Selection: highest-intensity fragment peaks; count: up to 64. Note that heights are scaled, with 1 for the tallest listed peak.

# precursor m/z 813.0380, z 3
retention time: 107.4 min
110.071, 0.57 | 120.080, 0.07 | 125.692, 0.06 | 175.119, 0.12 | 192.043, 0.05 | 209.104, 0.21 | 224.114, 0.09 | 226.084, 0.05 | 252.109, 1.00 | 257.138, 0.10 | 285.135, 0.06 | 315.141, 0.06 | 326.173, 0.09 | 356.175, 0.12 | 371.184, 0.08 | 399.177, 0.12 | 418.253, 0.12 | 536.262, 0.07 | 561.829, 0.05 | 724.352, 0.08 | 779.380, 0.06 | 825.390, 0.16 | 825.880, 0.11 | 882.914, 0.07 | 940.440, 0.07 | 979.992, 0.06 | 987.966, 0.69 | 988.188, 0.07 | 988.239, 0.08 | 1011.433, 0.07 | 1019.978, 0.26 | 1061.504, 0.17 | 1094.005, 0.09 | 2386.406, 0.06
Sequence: (carb)-AHFPLDVQWNDLDYM(ox)DSRR
Confidence in the match: 0.35
Annotation: 252.11 = b2, 987.97 = y16-CH4SO 2+, 110.07 = H immonium, 1019.98 = y16 2+, 399.18 = b3, 418.25 = y3, 175.12 = y1, 257.14 = internal HF-CO, 326.17 = internal PLD, 224.11 = a2, 371.18 = a3, 724.35 = b6, 120.08 = F immonium, 285.14 = internal HF, 779.38 = y6-CH4SO

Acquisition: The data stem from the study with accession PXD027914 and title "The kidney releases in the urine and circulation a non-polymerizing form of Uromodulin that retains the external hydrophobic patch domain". The material is from Homo sapiens. Protease for the digest: trypsin. Fragmentation was done with HCD.